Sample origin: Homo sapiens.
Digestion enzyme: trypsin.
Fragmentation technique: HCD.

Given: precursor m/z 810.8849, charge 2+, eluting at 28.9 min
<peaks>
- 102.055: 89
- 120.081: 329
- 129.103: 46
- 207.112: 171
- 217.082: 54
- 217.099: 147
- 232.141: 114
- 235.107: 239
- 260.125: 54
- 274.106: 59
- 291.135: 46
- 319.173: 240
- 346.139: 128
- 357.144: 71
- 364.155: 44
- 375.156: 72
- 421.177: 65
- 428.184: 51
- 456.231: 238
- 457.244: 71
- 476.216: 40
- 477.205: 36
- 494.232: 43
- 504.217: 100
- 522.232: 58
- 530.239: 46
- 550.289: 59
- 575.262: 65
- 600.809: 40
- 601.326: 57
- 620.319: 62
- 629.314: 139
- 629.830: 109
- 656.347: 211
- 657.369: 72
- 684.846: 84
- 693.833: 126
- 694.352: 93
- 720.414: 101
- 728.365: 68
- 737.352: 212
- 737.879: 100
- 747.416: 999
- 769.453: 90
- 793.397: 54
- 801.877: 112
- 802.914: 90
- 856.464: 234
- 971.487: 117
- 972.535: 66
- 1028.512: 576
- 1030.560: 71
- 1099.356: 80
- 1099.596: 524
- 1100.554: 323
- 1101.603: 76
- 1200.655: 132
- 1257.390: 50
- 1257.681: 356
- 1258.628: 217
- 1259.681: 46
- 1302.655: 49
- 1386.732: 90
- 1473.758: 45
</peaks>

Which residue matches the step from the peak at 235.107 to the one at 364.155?
Taking the difference yields 129.048, in agreement with glutamate (E), residue mass 129.043.

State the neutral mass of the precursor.
Multiplying (m/z − 1.00728) by 2 gives a neutral mass of 1619.755 Da.

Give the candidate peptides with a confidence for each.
{"FSEGTAGDSLSLHSGR": 0.99}

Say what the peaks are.
immonium E (102.055), immonium F (120.081), a2 (207.112), internal SE (217.082), b2-18 (217.099), y2 (232.141), b2 (235.107), internal SEG (274.106), y3 (319.173), b3-18 (346.139), b3 (364.155), b4 (421.177), y4 (456.231), y12^2+ (600.809), y13^2+ (629.314), y6 (656.347), y14^2+ (693.833), y15^2+ (737.352), parent-18^2+ (801.877), y8 (856.464), y9 (971.487), y10 (1028.512)

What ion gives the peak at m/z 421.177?
What appears at m/z 421.177 is b4, namely the first 4 residues (FSEG), charge 1+.

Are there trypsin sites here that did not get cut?
Missed sites: 0.

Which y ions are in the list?
y2, y3, y4, y6, y8, y9, y10, y12, y13, y14 and y15.